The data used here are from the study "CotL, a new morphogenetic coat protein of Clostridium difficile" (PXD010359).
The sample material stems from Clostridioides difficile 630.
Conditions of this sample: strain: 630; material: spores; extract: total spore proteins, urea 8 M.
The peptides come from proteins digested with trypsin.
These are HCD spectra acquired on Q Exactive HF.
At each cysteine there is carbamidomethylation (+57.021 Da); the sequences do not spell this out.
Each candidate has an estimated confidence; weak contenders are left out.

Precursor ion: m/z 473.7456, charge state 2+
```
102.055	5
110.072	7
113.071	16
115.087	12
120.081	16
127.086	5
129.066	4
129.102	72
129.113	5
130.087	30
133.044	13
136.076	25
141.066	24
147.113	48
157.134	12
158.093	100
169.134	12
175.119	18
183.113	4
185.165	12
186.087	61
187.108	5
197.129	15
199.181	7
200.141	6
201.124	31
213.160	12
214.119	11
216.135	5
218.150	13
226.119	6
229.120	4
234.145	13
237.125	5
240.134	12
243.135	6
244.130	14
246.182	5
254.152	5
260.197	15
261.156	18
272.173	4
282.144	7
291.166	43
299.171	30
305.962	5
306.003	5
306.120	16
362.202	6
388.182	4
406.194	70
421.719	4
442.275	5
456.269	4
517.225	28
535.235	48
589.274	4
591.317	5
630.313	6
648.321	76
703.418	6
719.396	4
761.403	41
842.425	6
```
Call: NAIIEDGSK 99%
PTMs: none
Matched intensity: 61%
Cleavages seen: 7 of 8
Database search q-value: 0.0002
Protein match: Bifunctional protein GlmU (glmU, Q181B4)
Location: 350-358
Observed mass: 945.477 Da
Matched peaks: 102.06: imm E, 129.10: y1-H2O, 130.09: y1-NH3, 147.11: y1, 158.09: a2, 186.09: b2, 216.14: y2-H2O, 234.15: y2, 243.14: internal-IE, 282.14: b3-NH3, 291.17: y3, 299.17: b3, 388.18: y4-H2O, 406.19: y4, 517.23: y5-H2O, 535.24: y5, 630.31: y6-H2O, 648.32: y6, 761.40: y7